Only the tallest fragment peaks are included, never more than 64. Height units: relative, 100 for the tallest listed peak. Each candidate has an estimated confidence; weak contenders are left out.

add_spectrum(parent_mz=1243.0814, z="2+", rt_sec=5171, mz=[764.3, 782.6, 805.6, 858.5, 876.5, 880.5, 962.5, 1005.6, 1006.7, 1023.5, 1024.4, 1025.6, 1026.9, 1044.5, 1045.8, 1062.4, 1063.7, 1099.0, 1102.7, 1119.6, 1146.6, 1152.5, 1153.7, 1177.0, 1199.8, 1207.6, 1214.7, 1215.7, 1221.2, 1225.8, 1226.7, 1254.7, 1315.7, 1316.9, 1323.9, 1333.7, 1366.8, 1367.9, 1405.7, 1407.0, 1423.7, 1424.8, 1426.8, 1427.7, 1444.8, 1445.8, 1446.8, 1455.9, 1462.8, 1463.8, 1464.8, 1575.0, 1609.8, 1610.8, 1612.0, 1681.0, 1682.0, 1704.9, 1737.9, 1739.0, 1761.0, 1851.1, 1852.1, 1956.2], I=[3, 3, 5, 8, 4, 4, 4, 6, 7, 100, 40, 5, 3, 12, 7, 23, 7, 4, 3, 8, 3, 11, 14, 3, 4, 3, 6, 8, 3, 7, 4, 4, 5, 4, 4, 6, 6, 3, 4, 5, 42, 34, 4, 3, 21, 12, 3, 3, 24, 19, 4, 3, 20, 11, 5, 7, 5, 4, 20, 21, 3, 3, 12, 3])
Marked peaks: 782.6 -> y8, 1023.5 -> y11, 1152.5 -> y12, 1366.8 -> y14, 1423.7 -> y15, 1609.8 -> y16, 1737.9 -> y18, 876.5 -> b9, 1062.4 -> b10, 1119.6 -> b11, 1333.7 -> b13, 1462.8 -> b14, 1761.0 -> b18, 1005.6 -> y11-18, 1405.7 -> y15-18, 858.5 -> b9-18, 1044.5 -> b10-18, 1214.7 -> b12-18, 1315.7 -> b13-18, 1444.8 -> b14-18, 1024.4 -> y11 isotope, 1316.9 -> b13-18 isotope, 1367.9 -> y14 isotope, 1424.8 -> y15 isotope, 1445.8 -> b14-18 isotope, 1463.8 -> b14 isotope, 1610.8 -> y16 isotope, 1739.0 -> y18 isotope
Rank 1: LATGEYLGAWGLTEPGSGSDASSMK - 0.90
Modifications: none
Cleavages seen: 8 of 24
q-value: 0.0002
Order not shown by the fragments: L1-L7, G8-A9, L12-T13, P15-S17, S19-K25

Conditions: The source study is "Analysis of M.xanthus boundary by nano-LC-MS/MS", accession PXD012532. The origin of the sample is Myxococcus xanthus DK 1622. Experimental condition: strain: DK1622; material: colony cells from interaction zone; medium: CTT agar (1.5%); pairing: wild type with wild type (non-boundary); genotype: wild type. Cleaved with trypsin. Instrument used: LTQ Orbitrap Velos. Fragmentation used: CID. Fragment m/z values are accurate only to about 0.5.